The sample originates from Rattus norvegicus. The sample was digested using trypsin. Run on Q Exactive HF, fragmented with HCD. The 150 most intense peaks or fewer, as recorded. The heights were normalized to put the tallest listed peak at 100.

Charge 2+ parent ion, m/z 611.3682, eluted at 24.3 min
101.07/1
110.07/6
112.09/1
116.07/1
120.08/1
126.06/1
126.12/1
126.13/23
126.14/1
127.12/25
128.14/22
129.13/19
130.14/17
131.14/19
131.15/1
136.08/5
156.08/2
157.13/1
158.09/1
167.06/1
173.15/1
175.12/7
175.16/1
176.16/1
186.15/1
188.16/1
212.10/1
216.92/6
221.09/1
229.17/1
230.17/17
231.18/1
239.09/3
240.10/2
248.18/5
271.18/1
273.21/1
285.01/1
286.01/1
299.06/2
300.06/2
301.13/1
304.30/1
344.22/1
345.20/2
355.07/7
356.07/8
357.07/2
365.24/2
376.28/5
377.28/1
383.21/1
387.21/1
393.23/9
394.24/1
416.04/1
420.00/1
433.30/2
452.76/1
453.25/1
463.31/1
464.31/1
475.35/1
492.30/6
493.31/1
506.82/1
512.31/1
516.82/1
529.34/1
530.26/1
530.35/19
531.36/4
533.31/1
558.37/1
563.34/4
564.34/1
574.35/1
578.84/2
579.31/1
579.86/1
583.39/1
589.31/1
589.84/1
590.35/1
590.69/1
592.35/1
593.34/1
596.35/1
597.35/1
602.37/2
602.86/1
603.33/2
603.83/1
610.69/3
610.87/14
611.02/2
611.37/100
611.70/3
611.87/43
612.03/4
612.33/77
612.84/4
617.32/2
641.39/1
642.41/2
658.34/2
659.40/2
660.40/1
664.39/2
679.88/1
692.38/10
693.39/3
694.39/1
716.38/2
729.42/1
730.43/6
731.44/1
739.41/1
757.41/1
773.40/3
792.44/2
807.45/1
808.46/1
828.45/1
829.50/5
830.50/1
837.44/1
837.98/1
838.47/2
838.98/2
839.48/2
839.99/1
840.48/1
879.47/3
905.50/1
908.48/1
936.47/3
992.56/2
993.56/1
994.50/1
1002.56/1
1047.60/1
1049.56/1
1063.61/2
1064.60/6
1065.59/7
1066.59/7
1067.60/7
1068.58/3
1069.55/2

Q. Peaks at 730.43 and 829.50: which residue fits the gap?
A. The distance between the peaks is 99.07, which fits the residue mass of valine (V), 99.07.

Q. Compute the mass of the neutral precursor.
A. (m/z − 1.00728) × 2 = 1220.722 Da.

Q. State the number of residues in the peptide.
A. 7 residues.

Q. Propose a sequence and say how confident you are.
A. [TMT6plex]-YVAEPGK[TMT6plex], 0.99

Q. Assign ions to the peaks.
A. tag reporter (126.12), tag reporter (126.13), tag reporter (127.12), tag reporter (128.14), tag reporter (129.13), tag reporter (130.14), tag reporter (131.14), tag reporter (131.15), Imm-Y (136.08), intact tag (230.17), intact tag M+1 (231.18), a1+ (365.24), y1+ (376.28), y1+ M+1 (377.28), b1+ (393.23), b1+ M+1 (394.24), y2+ (433.30), a2+ (464.31), b2+ (492.30), b2+ M+1 (493.31), y3+ (530.35), y3+ M+1 (531.36), b3+ (563.34), b3+ M+1 (564.34), parent-H2O++ (602.37), parent-NH3++ (602.86), parent++ (611.37), parent++ M+1 (611.87), a4+ (664.39), b4+ (692.38), y5+ (730.43), y5+ M+1 (731.44), b6-H2O+ (828.45), y6+ (829.50), y6+ M+1 (830.50)
Further peaks fit a co-eluting peptide: [TMT6plex]-DSANVGYLR [z=2] - y1+ (175.12), b5+ (716.38), b6+ (773.40), y7+ (792.44), y8+ (879.47), b7+ (936.47)